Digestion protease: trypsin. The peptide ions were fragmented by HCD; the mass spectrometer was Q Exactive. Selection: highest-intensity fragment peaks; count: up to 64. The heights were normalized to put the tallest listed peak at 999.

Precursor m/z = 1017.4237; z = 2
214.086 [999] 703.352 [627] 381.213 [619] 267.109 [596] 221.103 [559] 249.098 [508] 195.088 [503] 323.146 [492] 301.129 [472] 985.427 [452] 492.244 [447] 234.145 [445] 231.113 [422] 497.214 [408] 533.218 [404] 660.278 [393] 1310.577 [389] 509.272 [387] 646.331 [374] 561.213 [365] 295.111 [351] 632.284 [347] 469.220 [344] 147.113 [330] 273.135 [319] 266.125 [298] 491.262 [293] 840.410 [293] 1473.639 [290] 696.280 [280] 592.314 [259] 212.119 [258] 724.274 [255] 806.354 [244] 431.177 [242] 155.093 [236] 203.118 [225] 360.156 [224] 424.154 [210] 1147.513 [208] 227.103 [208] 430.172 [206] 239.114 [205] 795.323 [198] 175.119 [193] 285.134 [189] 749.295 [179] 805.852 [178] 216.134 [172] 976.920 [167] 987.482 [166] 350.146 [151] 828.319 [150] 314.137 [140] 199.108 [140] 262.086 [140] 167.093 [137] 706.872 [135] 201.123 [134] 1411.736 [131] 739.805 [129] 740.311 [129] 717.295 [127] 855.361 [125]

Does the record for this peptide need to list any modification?
Yes. On the peptide: oxidation on M2 and carbamidomethylation on C7.

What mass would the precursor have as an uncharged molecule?
Neutral mass = 2 × (m/z − 1.00728) = 2032.833 Da.

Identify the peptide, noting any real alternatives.
FM(+15.99)EHYYC(+57.02)FHGHQFSK (99%)

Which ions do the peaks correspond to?
- y1, 147.113
- y2, 234.145
- y3, 381.213
- y4, 509.272
- y5, 646.331
- y6, 703.352
- y7, 840.410
- y8, 987.482
- y9, 1147.513
- y10, 1310.577
- y11, 1473.639
- y12++, 805.852
- b2, 295.111
- b3, 424.154
- b4, 561.213
- b5, 724.274
- y2-H2O, 216.134
- y4-H2O, 491.262
- y4-NH3, 492.244
- b2-CH4SO, 231.113
- b3-CH4SO, 360.156
- b4-CH4SO, 497.214
- b5-CH4SO, 660.278
- a4, 533.218
- a5, 696.280
- parent-CH4SO++, 985.427
- int GHQ, 323.146
- int EHY, 430.172
- y12++ M+1, 806.354